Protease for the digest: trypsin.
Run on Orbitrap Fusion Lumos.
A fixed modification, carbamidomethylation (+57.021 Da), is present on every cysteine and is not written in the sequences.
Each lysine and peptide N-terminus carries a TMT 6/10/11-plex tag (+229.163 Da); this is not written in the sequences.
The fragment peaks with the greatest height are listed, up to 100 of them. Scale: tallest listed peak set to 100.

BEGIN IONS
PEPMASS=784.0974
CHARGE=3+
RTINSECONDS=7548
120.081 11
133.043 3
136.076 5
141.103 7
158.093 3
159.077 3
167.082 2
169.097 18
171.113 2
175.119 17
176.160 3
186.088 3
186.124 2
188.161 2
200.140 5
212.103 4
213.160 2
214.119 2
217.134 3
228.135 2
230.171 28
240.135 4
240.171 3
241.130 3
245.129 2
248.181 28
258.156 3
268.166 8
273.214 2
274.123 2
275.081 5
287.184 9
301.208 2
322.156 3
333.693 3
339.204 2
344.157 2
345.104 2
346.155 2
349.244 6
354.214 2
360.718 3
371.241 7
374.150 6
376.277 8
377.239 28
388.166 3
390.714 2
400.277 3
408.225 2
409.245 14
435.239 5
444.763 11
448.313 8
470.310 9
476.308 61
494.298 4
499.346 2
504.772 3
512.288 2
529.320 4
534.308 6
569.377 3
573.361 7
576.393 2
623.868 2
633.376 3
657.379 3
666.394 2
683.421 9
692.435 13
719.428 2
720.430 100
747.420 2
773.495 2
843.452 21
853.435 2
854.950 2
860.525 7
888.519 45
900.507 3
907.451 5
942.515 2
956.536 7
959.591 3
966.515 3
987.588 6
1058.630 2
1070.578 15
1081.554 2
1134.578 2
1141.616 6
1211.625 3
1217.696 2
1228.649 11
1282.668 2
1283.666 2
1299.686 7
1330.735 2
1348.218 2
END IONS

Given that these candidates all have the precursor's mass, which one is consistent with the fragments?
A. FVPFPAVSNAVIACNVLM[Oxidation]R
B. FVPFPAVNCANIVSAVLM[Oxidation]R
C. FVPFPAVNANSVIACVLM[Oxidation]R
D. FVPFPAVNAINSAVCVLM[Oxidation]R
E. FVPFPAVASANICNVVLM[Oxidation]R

Choice E (FVPFPAVASANICNVVLM[Oxidation]R). Ion matches (b and y): 10 for A, 10 for B, 10 for C, 10 for D and 16 for E.

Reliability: 0.99
Annotation: imm(F) = 120.081 | imm(C(cam)) = 133.043 | internal PA-CO = 141.103 | y1-NH3 = 158.093 | internal AS = 159.077 | internal PA = 169.097 | internal AV = 171.113 | y1 = 175.119 | internal AN = 186.088 | internal NV-CO = 186.124 | internal NI-CO = 200.140 | internal VL = 213.160 | internal NV = 214.119 | internal PF-CO = 217.134 | internal NI = 228.135 | intact tag = 230.171 | internal PF = 245.129 | y2-CH4SO = 258.156 | internal PAV = 268.166 | internal IC = 274.123 | internal CN = 275.081 | y2 = 322.156 | internal PAVA = 339.204 | internal ASAN = 344.157 | a1 = 349.244 | y3-CH4SO = 371.241 | internal CNV = 374.150 | b1 = 377.239 | internal NIC = 388.166 | y3 = 435.239 | a2 = 448.313 | y4-CH4SO = 470.310 | b2 = 476.308 | internal PFPAV = 512.288 | y4 = 534.308 | y5-CH4SO = 569.377 | b3 = 573.361 | y5 = 633.376 | y6-CH4SO = 683.421 | a4 = 692.435 | b4 = 720.430 | y6 = 747.420 | y7-CH4SO = 843.452 | a6 = 860.525 | b6 = 888.519 | y7 = 907.451 | y8-CH4SO = 956.536 | a7 = 959.591 | b7 = 987.588 | b8 = 1058.630 | y9-CH4SO = 1070.578 | y9 = 1134.578 | y10-CH4SO = 1141.616 | y11-CH4SO = 1228.649 | y12-CH4SO = 1299.686 | b11 = 1330.735